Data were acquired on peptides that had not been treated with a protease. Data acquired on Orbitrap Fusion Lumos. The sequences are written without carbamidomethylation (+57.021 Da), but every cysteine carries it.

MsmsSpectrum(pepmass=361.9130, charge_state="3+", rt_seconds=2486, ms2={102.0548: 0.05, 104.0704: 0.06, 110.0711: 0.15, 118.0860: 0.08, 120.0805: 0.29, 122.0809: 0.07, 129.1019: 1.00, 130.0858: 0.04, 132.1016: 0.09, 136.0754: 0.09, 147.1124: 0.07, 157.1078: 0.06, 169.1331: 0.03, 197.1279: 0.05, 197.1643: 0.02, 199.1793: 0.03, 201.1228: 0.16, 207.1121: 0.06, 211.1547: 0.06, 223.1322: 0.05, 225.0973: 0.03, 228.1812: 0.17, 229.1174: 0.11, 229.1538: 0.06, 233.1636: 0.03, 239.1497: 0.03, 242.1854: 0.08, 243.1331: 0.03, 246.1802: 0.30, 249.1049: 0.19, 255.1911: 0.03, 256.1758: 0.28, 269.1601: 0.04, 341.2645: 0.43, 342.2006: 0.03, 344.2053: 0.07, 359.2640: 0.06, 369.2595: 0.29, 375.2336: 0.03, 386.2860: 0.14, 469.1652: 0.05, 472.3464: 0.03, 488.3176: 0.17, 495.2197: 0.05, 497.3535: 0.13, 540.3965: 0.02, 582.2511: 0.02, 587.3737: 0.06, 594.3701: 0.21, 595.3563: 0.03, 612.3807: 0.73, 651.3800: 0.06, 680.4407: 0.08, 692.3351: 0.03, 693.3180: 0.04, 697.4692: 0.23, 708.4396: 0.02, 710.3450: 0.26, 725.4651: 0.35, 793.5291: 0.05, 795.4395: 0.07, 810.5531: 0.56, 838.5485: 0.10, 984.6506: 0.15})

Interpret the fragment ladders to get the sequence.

Precursor: m/z 361.9130; charge: 3+; neutral mass: 1082.717 Da.

y series from the C-terminal end, starting value H2O + H+ (19.018):
y1 118.0860: +99.0682 = V
y2 246.1802: +128.0942 = K
y3 359.2640: +113.0838 = L/I
y4 472.3464: +113.0824 = L/I
y5 587.3737: +115.0273 = D
From the final y ion to the full peptide (MH+): 496.35 = a gap that this step does not resolve

The b series goes from the N-terminus, and its starting value is a proton (1.007):
b2 256.1758: +255.1685 = a gap consistent with R + V
b3 369.2595: +113.0837 = L/I
b4 497.3535: +128.0940 = K
b5 612.3807: +115.0272 = D
b6 725.4651: +113.0844 = L/I
b7 838.5485: +113.0834 = L/I
MH+ less water exceeds the last b ion by 227.17, corresponding to a gap consistent with K + V

Putting the steps together: [255.1685]LKDLLKV. This is not a full sequence. I and L are not distinguished.

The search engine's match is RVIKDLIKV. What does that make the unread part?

255.1685 Da is RV, whose residues add up to 255.170.
The whole peptide comes to 1082.718 Da, against 1082.717 measured.

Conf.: 99%
Peak annotations:
118.0860 y1+
120.0805 b2-NH3++
201.1228 internal-DL-CO
228.1812 a2+
229.1174 internal-DL
229.1538 y2-NH3+
239.1497 b2-NH3+
242.1854 internal-IK
246.1802 y2+
256.1758 b2+
341.2645 a3+
342.2006 internal-DLI
359.2640 y3+
369.2595 b3+
472.3464 y4+
497.3535 b4+
587.3737 y5+
594.3701 b5-H2O+
595.3563 b5-NH3+
612.3807 b5+
697.4692 a6+
708.4396 b6-NH3+
725.4651 b6+
810.5531 a7+
838.5485 b7+